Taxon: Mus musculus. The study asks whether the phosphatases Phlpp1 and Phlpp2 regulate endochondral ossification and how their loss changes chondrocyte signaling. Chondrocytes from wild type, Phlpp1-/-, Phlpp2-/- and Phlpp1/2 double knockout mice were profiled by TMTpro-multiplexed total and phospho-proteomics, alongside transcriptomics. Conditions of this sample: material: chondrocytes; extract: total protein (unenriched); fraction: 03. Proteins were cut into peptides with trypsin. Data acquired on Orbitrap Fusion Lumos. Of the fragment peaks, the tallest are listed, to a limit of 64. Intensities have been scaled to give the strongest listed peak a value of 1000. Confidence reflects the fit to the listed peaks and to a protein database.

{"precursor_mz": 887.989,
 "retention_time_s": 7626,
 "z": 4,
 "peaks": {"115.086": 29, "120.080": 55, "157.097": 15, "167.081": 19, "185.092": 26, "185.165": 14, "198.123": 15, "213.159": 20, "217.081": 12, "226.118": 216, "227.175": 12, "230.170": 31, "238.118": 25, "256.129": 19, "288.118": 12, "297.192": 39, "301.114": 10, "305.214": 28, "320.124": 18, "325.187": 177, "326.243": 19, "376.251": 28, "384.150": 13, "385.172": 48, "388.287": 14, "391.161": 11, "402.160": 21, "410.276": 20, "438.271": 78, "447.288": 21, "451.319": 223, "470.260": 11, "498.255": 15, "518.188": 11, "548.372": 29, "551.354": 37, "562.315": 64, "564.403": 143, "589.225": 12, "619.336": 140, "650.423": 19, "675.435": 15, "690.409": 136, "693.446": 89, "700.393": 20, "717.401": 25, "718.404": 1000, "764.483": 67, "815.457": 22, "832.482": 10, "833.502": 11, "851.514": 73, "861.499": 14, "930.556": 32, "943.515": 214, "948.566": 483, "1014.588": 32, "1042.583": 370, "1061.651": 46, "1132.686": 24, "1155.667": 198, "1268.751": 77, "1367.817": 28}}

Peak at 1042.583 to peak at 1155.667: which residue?
gap=113.084; residue=leucine or isoleucine (L/I); residue mass=113.084

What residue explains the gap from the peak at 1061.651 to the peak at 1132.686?
The gap equals 71.035 and corresponds to alanine (A), which has a residue mass of 71.037.

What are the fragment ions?
451.319	y1 +K(tmtpro)
564.403	y2 +L
693.446	y3 +E
764.483	y4 +A
851.514	y5 +S
948.566	y6 +P
1061.651	y7 +L
1132.686	y8 +A
376.251	b1 +(tmtpro)-A
447.288	b2 +A
562.315	b3 +D
619.336	b4 +G
718.404	b5 +V
815.457	b6 +P
943.515	b7 +Q
1042.583	b8 +V
1155.667	b9 +I
1268.751	b10 +I
1367.817	b11 +V
675.435	y3-H2O
833.502	y5-H2O
930.556	y6-H2O
717.401	y11-H2O++
700.393	b5-H2O
690.409	a5
1014.588	a8
157.097	internal GV
167.081	internal PS-H2O
185.092	internal PS
185.165	internal VI-CO
198.123	internal PQ-CO
213.159	internal VI
217.081	internal TD
226.118	internal PQ
227.175	internal II
238.118	internal PSA-H2O
256.129	internal PSA
288.118	internal SAE
301.114	internal DGQ
320.124	internal DGF
325.187	internal VPQ
326.243	internal VII
385.172	internal PSAE
391.161	internal DGFA
402.160	internal TDGQ
438.271	internal PQVI
498.255	internal PSAEL
551.354	internal PQVII
650.423	internal PQVIIV
120.080	imm(F)
305.214	cleaved tag

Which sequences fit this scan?
#1 (tmtpro)-AADGVPQVIIVLTDGQSEDGFALPSAELK(tmtpro) - near certain